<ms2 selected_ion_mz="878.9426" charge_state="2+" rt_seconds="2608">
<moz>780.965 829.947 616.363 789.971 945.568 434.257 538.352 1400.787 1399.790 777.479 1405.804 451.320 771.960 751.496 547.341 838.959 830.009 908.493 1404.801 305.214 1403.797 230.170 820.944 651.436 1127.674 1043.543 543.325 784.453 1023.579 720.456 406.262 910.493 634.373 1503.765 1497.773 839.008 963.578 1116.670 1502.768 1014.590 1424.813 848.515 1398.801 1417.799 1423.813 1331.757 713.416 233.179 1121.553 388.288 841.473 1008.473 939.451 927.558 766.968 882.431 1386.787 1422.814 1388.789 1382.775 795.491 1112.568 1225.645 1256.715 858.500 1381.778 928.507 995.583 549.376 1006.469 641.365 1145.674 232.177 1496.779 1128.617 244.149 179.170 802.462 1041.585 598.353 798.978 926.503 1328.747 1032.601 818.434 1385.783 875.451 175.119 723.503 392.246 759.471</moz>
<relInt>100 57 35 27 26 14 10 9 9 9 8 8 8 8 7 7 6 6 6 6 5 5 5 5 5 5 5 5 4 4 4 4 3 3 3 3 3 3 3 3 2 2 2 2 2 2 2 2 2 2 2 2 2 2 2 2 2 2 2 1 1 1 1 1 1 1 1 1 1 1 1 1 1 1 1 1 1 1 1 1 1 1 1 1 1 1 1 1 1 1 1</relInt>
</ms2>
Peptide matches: {"(tmtpro)-ELS(ph)PAGS(ph)ISK(tmtpro)": "very strong, 98%"}
Modified residues: a TMTpro tag on the N-terminus, phosphorylation on S3, phosphorylation on S7 and a TMTpro tag on K10; Error: +0.0 ppm; Bond coverage: 8 of 9; Source protein: Poly(A)-specific ribonuclease PARN (PARN, O95453); Position in protein: 617-626; Protein's organism: Homo sapiens; Stretches of unproven order: P4-A5
Marked peaks: 829.947 [precursor-H3PO4^2]; 616.363 [b3-H3PO4]; 945.568 [y7-H3PO4]; 434.257 [b1]; 538.352 [y2]; 777.479 [y5-H3PO4]; 451.320 [y1]; 547.341 [b2]; 305.214 [tag ion]; 651.436 [y3]; 1043.543 [y7]; 784.453 [b5-H3PO4]; 720.456 [y4-H3PO4]; 406.262 [a1]; 848.515 [y6-H3PO4]; 713.416 [b4-H3PO4]; 1121.553 [b8-H3PO4]; 841.473 [b6-H3PO4]; 1008.473 [b7-H3PO4]; 939.451 [b6]; 882.431 [b5]; 1112.568 [y8-H3PO4]; 1225.645 [y9-H3PO4]; 818.434 [y4]; 875.451 [y5]

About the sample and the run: Sample from Homo sapiens. Sample conditions: run type: fraction series; extract: Fe-NTA phosphopeptide enrichment; fraction: 11. Enzyme: trypsin. Data were collected with HCD fragmentation on Orbitrap Ascend.